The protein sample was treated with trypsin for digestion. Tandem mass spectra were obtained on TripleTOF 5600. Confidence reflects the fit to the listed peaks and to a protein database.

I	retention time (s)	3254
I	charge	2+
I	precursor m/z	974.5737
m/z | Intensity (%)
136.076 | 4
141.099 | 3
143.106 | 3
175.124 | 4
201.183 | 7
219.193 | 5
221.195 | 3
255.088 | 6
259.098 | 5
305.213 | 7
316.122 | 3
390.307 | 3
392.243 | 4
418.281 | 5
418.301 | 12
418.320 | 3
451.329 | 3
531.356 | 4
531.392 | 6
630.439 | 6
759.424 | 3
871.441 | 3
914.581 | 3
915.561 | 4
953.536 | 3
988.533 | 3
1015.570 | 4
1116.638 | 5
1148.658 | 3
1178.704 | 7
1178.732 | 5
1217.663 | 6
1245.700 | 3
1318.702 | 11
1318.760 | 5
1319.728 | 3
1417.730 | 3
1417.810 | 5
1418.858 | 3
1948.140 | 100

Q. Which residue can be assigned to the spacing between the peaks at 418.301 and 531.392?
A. They sit 113.091 apart, and that matches leucine or isoleucine (L/I) (residue mass 113.084).

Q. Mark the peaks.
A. 175.124 y1, 914.581 y8, 1116.638 y10, 1217.663 y11, 1318.702 y12, 1417.810 y13, 418.301 b1, 531.392 b2, 630.439 b3, 1418.858 b11, 392.243 y7-H2O++, 390.307 a1, 305.213 intact tag

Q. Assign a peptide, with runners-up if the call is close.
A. (+304.21)-LLVTTSDLTGIIIER
Estimated probability: 0.99